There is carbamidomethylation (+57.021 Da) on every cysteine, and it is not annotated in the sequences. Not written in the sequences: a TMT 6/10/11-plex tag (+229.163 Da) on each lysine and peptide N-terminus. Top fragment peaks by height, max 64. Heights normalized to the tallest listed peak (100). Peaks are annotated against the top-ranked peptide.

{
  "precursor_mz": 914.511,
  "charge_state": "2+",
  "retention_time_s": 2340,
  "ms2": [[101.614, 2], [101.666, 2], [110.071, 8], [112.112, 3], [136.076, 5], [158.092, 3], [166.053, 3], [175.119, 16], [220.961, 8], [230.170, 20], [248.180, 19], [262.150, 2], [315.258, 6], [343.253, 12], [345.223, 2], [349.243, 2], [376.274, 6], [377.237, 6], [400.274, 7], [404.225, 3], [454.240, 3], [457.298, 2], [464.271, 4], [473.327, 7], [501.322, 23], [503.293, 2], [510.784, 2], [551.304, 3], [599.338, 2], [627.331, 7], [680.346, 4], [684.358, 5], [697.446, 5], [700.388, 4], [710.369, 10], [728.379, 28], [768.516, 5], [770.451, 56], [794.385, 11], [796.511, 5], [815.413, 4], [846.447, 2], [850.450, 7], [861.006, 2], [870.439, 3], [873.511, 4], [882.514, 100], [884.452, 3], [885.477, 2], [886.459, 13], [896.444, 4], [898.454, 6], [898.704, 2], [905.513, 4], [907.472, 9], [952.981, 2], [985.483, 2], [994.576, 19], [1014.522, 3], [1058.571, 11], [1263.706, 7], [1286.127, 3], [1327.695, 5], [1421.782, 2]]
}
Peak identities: y1 +R = 175.119 | y4 +GAT = 404.225 | y5 +V = 503.293 | y8 +PVA = 770.451 | y9 +D = 885.477 | y13 = 1327.695 | b1 +L = 343.253 | b2 +G = 400.274 | b3 +T = 501.322 | b5 +PV = 697.446 | b6 +V = 796.511 | b8 +M(ox)D = 1058.571 | y1-NH3 = 158.092 | y13-CH4SO = 1263.706 | b8-CH4SO = 994.576 | a1 = 315.258 | a3 = 473.327 | a6 = 768.516 | prec-CH4SO 2+ = 882.514 | prec-H2O 2+ = 905.513 | tag ion = 230.170
What it could be:
- LGTPVVM(ox)DPVAVGATR (confidence 0.99)
Bonds covered: 10 of 15
Taxon: Oceanidesulfovibrio marinus
Precursor neutral mass: 1827.007 Da
Residues the ladder does not order: P4-V5, P9-A11, G13-T15

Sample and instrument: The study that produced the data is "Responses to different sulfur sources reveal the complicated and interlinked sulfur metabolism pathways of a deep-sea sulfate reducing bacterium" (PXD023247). The sample analysed here came from Oceanidesulfovibrio marinus. The digestion used trypsin. Precursors were fragmented using HCD; instrument: Q Exactive Plus.